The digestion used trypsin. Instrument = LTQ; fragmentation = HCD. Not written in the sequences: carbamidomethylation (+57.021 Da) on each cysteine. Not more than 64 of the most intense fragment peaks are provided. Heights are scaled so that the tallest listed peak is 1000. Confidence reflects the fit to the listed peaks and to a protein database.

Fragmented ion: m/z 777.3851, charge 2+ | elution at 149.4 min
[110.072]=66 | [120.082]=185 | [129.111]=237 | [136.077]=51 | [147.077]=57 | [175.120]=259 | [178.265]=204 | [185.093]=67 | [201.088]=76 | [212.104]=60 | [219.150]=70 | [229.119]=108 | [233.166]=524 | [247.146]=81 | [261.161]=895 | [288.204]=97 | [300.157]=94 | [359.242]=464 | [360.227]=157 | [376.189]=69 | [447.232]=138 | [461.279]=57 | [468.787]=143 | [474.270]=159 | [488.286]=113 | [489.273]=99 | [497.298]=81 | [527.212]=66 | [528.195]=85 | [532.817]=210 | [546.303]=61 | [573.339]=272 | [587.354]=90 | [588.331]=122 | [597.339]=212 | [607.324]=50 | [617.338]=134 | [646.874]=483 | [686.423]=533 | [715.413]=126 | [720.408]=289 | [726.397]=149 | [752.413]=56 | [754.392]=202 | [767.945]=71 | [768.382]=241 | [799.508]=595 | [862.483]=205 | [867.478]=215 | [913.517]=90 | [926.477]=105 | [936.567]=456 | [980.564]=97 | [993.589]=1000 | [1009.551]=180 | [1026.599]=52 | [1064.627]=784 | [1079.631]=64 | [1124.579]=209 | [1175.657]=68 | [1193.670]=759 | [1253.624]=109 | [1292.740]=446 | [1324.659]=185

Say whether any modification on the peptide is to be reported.
None.

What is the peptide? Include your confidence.
QTAEDFFQVAELR
ID confidence: confident, 98%

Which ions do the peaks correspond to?
imm. F 120.08, y1 175.12, b2-H2O 212.10, y2 288.20, y4 488.29, b5-H2O 527.21, b5-NH3 528.20, y5 587.35, y6 715.41, precursor-H2O++ 768.38, y7 862.48, y8 1009.55, y9 1124.58, y10 1253.62, y11 1324.66
Likely interfering peptide: LFVEAGHLIVDLAR, 2+, precursor 776.95. Ions: b2 261.16, y3 359.24, b3 360.23, y4 474.27, b4 489.27, y5 573.34, y6 686.42, b7 754.39, y7 799.51, b8 867.48, y8 936.57, b9 980.56, y9 993.59, y10 1064.63, b10 1079.63, y11 1193.67, y12 1292.74